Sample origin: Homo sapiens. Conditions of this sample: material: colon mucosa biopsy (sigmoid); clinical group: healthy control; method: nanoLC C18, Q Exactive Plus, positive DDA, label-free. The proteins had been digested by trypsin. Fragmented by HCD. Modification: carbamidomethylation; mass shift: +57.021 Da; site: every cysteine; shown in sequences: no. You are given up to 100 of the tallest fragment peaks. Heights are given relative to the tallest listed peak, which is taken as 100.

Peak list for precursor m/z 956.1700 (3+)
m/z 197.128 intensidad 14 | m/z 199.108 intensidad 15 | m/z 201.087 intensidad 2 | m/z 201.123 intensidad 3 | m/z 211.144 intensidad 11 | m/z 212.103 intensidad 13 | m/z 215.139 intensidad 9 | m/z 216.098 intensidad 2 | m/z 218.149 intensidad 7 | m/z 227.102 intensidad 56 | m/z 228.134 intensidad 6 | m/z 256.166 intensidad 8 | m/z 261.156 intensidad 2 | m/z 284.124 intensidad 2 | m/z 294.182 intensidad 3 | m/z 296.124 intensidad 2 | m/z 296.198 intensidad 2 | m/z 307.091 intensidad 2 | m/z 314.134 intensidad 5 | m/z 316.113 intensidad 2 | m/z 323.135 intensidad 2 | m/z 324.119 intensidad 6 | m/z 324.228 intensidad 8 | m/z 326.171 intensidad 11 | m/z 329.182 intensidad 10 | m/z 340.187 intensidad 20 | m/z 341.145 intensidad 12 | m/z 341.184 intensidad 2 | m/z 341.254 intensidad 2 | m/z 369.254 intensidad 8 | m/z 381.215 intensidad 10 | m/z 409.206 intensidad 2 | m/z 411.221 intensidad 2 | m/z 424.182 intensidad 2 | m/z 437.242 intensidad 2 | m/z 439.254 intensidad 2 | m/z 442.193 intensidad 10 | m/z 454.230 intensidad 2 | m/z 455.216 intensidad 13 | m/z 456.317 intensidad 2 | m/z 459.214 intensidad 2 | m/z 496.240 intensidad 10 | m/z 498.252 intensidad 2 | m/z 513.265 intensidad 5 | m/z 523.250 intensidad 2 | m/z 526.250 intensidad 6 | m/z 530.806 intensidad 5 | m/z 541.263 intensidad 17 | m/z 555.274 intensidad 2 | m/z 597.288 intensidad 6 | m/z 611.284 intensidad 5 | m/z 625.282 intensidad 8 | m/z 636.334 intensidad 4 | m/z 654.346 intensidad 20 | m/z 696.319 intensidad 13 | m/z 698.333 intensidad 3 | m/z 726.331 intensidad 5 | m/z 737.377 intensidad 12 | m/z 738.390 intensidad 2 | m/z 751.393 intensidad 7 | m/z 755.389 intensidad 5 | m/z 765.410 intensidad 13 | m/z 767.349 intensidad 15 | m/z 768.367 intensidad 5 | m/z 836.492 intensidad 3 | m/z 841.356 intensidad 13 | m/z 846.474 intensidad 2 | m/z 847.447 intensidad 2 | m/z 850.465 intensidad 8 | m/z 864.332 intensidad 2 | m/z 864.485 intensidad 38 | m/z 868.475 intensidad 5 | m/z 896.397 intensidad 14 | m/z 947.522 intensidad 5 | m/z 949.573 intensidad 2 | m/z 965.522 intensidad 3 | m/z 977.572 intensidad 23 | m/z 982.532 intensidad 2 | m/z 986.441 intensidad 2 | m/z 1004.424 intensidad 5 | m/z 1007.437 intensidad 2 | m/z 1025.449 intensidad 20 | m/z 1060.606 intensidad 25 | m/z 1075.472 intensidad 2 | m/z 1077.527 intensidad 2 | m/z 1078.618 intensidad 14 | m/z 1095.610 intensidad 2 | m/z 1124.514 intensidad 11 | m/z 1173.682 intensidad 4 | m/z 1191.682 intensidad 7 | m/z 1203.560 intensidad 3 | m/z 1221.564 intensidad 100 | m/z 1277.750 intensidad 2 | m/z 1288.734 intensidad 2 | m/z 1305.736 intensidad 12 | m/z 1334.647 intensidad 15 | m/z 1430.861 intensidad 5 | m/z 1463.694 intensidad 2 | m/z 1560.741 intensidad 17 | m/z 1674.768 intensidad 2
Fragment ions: 218.149 is y2 +AK | 381.215 is y3 +Y | 496.240 is y4 +D | 625.282 is y5 +E | 696.319 is y6 +A | 767.349 is y7 +A | 896.397 is y8 +E | 1025.449 is y9 +E | 1124.514 is y10 +V | 1221.564 is y11 +P | 611.284 is y11^2 | 1334.647 is y12 +L | 1463.694 is y13 +E | 1560.741 is y14 +P | 1674.768 is y15 +N | 211.144 is b2 +LP | 324.228 is b3 +I | 765.410 is b7 | 864.485 is b8 +V | 977.572 is b9 +I | 1078.618 is b10 +T | 1191.682 is b11 +I | 1305.736 is b12 +N | 201.123 is y2-17 | 1007.437 is y9-18 | 1203.560 is y11-18 | 846.474 is b8-18 | 847.447 is b8-17 | 1060.606 is b10-18 | 1173.682 is b11-18 | 1288.734 is b12-17 | 836.492 is a8 | 949.573 is a9 | 1277.750 is a12 | 197.128 is int. PV | 199.108 is int. PE-28 | 201.087 is int. EA | 212.103 is int. NP | 215.139 is int. IT | 216.098 is int. SQ | 227.102 is int. PE | 228.134 is int. QV | 296.124 is int. PES-18 | 314.134 is int. PES | 316.113 is int. AED | 323.135 is int. NPE-18 | 326.171 is int. PVE | 329.182 is int. TIN | 340.187 is int. IPE | 341.145 is int. NPE | 437.242 is int. PIPE | 439.254 is int. ELPV | 442.193 is int. PESQ | 454.230 is int. INPE | 455.216 is int. PVEE | 526.250 is int. PVEEA | 541.263 is int. PESQV | 597.288 is int. PVEEAA | 654.346 is int. PESQVI
ID: LPIPESQVITINPELPVEEAAEDYAK with an M+1 precursor (high)
Modifications: none; Molecular formula: C129H205N29O44; Calculated mass: 2864.4695 Da; Bonds covered: 20 of 25; From protein: 6-phosphogluconolactonase (PGLS, O95336); Position in protein: 103-128; Organism: Homo sapiens; Measured neutral mass: 2865.488 Da (M+1 peak)